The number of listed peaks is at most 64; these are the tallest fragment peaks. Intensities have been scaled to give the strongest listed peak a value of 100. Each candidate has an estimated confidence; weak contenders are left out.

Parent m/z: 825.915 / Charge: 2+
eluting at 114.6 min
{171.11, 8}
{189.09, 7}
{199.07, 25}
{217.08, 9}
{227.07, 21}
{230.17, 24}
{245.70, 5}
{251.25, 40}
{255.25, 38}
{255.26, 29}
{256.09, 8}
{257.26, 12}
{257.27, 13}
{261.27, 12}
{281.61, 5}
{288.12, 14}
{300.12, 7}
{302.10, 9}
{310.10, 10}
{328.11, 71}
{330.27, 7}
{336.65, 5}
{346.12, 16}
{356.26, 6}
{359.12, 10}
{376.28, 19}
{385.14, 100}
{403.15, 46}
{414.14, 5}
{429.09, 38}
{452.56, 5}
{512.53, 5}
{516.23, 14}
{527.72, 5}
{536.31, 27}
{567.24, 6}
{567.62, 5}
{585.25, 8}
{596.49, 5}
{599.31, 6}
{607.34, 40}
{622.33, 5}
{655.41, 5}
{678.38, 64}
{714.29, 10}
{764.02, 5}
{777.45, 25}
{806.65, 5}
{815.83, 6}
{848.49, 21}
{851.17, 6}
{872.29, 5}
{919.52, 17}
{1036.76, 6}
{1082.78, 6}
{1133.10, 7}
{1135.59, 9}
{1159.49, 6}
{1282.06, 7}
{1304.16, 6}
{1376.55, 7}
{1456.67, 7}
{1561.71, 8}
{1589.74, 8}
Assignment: [+42.0106]-SDTGLSEAAVAAC[+57.0215]K[+229.1629] (near certain, 99%)
Mods: acetylation on the N-terminus, carbamidomethylation on C13 and a TMT 6/10/11-plex tag on K14 | Share of listed intensity explained: 55% | Taxon: Cyprinodon variegatus | Precursor neutral mass: 1649.815 Da
Explained peaks: b4-H2O 385.14, b3-H2O 328.11, y4 678.38, b4 403.15, y3 607.34, y2 536.31, y5 777.45, whole tag 230.17, b2-H2O 227.07, y6 848.49, y1 376.28, y7 919.52, b3 346.12, internal-SEA 288.12, b5 516.23, b7-H2O 714.29, a2 217.08, internal-GL 171.11, b6-H2O 585.25

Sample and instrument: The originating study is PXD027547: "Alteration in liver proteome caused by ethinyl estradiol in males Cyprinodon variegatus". Origin (species): Cyprinodon variegatus. Experimental condition: run type: fraction series; material: liver; sex: male; TMT mix: 5 ethinyl estradiol 100 ng/L pools and 5 solvent control (DMSO) pools; time: 7 days exposure. The protease used was trypsin. The data come from LTQ Orbitrap Elite.